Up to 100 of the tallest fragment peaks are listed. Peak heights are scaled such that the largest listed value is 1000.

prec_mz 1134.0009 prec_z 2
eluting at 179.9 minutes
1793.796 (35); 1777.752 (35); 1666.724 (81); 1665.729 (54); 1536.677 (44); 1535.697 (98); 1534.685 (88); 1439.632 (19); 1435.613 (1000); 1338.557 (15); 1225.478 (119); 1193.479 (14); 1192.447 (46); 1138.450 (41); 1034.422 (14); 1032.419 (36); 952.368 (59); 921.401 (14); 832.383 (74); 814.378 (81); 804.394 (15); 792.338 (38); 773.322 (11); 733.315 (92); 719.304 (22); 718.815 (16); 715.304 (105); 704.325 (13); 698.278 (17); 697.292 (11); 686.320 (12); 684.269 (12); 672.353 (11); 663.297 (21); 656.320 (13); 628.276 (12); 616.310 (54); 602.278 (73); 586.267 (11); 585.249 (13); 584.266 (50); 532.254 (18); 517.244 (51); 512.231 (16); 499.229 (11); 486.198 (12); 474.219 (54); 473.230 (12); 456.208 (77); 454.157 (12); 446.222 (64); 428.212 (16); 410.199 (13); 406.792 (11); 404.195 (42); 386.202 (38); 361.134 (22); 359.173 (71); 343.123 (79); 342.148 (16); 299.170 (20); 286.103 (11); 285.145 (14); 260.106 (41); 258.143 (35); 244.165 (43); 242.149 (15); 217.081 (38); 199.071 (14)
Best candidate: SESGIQMVPISWC[+57.0215]EMQC[+57.0215]PK
ID confidence: secure, 99%
Modified residues: carbamidomethylation on C13 and carbamidomethylation on C17
Formula: C95H151N25O31S4
Theoretical neutral mass: 2265.9891 Da
Error: -0.8 ppm
Bonds covered: 15 of 18
Protein match: Exosome complex component CSL4 (EXOSC1, Q9Y3B2)
Position in protein: 158-176
Precursor neutral mass: 2265.987 Da
Fragment annotation: y2+ = 244.17; y3+ = 404.20; y4+ = 532.25; y5+ = 663.30; y6+ = 792.34; y7+ = 952.37; y8+ = 1138.45; y9+ = 1225.48; y10+ = 1338.56; y11+ = 1435.61; y12+ = 1534.69; y13+ = 1665.73; y14+ = 1793.80; b2+ = 217.08; b4+ = 361.13; b5+ = 474.22; b6+ = 602.28; b7+ = 733.32; b8+ = 832.38; b2-H2O+ = 199.07; b3-H2O+ = 286.10; b4-H2O+ = 343.12; b5-H2O+ = 456.21; b6-H2O+ = 584.27; b6-NH3+ = 585.25; b7-H2O+ = 715.30; b8-H2O+ = 814.38; a5+ = 446.22; a8+ = 804.39; internal IQ = 242.15; internal SGI = 258.14; internal QM = 260.11; internal GIQ = 299.17; internal QMV = 359.17; internal SGIQ = 386.20; y12+ iso1 = 1535.70; y13+ iso1 = 1666.72

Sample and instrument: Sample: Homo sapiens. Conditions of this sample: strain: K562; treatment: none (nuclear proteome); extract: nuclear extract, FASP digest; method: label-free, SAX fractionation; fraction: SAX pH 6. The peptide ions were fragmented by HCD.